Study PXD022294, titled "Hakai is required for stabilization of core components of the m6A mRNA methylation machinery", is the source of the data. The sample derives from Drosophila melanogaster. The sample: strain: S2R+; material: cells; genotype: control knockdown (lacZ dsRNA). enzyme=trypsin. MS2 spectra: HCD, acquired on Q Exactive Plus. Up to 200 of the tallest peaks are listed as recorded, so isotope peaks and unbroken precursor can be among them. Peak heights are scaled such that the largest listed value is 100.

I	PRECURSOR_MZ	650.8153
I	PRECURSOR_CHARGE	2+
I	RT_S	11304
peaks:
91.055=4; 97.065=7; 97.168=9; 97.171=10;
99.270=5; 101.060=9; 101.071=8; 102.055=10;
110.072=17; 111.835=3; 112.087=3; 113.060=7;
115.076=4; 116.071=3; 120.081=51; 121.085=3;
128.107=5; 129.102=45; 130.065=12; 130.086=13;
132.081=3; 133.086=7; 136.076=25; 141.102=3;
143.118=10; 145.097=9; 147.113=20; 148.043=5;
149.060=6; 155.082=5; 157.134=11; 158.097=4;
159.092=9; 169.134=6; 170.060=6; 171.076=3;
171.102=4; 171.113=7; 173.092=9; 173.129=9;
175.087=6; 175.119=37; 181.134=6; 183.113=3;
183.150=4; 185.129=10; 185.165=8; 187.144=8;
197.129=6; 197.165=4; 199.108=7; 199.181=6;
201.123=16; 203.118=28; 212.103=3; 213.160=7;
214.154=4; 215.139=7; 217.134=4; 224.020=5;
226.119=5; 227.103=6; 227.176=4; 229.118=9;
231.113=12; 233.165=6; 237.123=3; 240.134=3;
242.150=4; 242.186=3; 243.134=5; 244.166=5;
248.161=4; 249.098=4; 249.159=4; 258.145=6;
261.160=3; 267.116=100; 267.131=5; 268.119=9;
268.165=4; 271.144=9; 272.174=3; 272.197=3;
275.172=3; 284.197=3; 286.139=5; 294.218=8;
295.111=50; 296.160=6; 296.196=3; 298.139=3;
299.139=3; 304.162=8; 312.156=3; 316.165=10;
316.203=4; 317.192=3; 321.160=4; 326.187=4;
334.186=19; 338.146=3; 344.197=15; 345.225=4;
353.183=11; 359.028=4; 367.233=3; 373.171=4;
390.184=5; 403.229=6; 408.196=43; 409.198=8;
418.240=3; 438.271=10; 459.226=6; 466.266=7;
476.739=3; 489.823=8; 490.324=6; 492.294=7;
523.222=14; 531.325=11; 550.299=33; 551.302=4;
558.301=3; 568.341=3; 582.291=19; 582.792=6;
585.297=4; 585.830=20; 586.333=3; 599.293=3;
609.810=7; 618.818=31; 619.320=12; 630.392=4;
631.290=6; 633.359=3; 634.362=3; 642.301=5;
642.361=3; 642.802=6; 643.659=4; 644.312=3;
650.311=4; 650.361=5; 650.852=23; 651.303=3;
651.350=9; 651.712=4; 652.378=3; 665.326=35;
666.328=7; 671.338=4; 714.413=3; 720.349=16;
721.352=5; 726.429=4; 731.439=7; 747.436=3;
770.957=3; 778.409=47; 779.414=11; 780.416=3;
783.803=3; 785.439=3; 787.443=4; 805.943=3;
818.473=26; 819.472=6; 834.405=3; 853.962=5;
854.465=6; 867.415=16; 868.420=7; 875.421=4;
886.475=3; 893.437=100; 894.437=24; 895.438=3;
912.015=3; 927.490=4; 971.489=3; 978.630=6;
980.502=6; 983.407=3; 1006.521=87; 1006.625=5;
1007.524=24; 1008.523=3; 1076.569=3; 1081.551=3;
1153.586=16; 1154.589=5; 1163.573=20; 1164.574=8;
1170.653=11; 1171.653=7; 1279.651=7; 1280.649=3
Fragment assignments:
ion	m/z
y1 +R	175.119
y2 +E	304.162
y3 +V	403.229
y4 +F	550.299
y5 +D	665.326
y6 +L	778.409
y7 +D	893.437
y8 +L	1006.521
y9 +F	1153.586
b2 +M[Oxidation]F	295.111
b3 +L	408.196
b4 +D	523.222
y7-H2O	875.421
b2-CH4SO	231.113
b3-CH4SO	344.197
b3-H2O	390.184
b4-CH4SO	459.226
b7-CH4SO	834.405
a2	267.116
prec-CH4SO++	618.818
prec-NH3++	642.301
int. FL-CO	233.165
int. FL	261.160
E immonium	102.055
R-NH3 immonium	112.087
F immonium	120.081
F immonium isotope	121.085
a2 isotope	268.119
b3 isotope	409.198
y4 isotope	551.302
prec-CH4SO++ isotope	619.320
prec-NH3++ isotope	642.802
y5 isotope	666.328
y6 isotope	779.414
y6 2nd isotope	780.416
y7 isotope	894.437
y7 2nd isotope	895.438
y8 isotope	1007.524
y8 2nd isotope	1008.523
y9 isotope	1154.589
Possible sequences: {"M[Oxidation]FLDLDFVER": "firm, 99%"}
Formula: C59H89N13O18S
Error: -0.7 ppm
Backbone bonds with an ion: 9 of 9
Observed mass: 1299.616 Da
Order not fixed by the main ion series: none
Apparently also in the isolation window: IDANKEPTTLFC[Nethylmaleimide]FAVR (3+, m/z 650.67): b2 229.118, y3 345.225, y4 492.294, b6 671.338, y5 720.349, y6 867.415, y7 980.502, y8 1081.551, y10 1279.651